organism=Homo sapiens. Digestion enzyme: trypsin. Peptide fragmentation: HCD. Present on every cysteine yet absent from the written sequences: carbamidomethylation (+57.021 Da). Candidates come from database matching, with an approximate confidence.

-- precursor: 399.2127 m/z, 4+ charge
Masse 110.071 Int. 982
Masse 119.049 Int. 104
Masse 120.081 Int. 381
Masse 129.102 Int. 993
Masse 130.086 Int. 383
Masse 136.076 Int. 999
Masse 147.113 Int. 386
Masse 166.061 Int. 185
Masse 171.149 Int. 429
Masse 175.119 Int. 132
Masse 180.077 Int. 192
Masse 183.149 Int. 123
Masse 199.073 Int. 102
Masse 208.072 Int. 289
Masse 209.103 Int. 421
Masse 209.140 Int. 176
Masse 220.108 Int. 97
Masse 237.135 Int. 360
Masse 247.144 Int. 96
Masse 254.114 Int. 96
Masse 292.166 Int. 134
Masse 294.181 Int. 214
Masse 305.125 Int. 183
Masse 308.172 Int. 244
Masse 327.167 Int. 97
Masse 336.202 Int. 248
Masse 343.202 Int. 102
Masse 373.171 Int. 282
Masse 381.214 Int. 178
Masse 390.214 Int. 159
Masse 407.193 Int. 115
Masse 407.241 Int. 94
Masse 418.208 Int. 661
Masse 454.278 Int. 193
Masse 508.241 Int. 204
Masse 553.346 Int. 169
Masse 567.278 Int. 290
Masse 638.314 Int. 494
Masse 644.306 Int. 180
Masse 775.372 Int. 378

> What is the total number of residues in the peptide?
14 residues in total.

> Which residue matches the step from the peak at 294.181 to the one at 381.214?
The distance between the peaks is 87.033, which fits the residue mass of serine (S), 87.032.

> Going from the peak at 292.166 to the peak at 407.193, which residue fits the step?
Difference 115.027, in line with aspartate (D) (residue mass 115.027).

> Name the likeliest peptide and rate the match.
{"YKDTIVVHAGESFK": 0.99}

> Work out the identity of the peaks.
| m/z | ion |
|---|---|
| 110.071 | imm(H) |
| 120.081 | imm(F) |
| 129.102 | y1-H2O |
| 130.086 | y1-NH3 |
| 136.076 | imm(Y) |
| 147.113 | y1 |
| 209.103 | HA internal |
| 209.140 | VH-CO internal |
| 237.135 | VH internal |
| 292.166 | b2 |
| 294.181 | y2 |
| 308.172 | VHA internal |
| 336.202 | VVH internal |
| 381.214 | y3 |
| 407.193 | b3 |
| 407.241 | VVHA internal |
| 508.241 | b4 |
| 567.278 | y5 |
| 638.314 | y6 |
| 775.372 | y7 |

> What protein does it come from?
Titin (TTN, Q8WZ42), residues 23476 to 23489.

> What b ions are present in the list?
b2, b3 and b4.